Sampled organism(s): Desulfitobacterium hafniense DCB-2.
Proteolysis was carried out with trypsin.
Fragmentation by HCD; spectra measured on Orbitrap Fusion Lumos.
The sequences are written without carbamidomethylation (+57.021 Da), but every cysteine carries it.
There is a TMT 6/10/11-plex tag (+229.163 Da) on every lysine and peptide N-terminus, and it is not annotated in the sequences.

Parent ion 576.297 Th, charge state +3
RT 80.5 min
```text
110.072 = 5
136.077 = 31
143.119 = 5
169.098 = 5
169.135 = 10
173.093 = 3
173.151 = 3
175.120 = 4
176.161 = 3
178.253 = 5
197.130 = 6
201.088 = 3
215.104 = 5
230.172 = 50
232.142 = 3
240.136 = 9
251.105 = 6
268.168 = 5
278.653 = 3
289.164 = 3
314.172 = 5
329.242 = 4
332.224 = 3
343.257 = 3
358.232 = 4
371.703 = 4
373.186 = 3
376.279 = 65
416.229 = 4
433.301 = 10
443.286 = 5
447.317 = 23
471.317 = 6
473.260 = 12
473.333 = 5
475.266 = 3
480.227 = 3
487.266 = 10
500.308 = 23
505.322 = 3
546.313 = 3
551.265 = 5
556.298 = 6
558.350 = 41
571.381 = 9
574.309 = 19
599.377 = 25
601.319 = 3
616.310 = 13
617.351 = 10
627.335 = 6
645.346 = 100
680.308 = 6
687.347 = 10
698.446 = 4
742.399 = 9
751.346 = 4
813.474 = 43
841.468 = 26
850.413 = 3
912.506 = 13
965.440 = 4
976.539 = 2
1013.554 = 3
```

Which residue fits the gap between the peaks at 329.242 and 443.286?
A difference of 114.044 is observed; it matches asparagine (N), residue mass 114.043.

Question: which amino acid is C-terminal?
Arginine [R].

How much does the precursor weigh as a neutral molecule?
1725.869 Da = 3 × (m/z − 1.00728).

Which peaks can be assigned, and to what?
* 175.120 = y1 +R
* 232.142 = y2 +G
* 480.227 = y4 +TM[Oxidation]
* 551.265 = y5 +A
* 680.308 = y6 +E
* 751.346 = y7 +A
* 329.242 = b1 +V
* 443.286 = b2 +N
* 500.308 = b3 +G
* 599.377 = b4 +V
* 698.446 = b5 +V
* 813.474 = b6 +D
* 976.539 = b7 +Y
* 416.229 = y4-CH4SO
* 487.266 = y5-CH4SO
* 616.310 = y6-CH4SO
* 687.347 = y7-CH4SO
* 850.413 = y8-CH4SO
* 965.440 = y9-CH4SO
* 571.381 = a4
* 314.172 = internal VVD
* 136.077 = imm(Y)
* 230.172 = cleaved tag

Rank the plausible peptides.
VNGVVDYAEATM[Oxidation]GR
Certainty: 99%

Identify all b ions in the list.
b1, b2, b3, b4, b5, b6 and b7.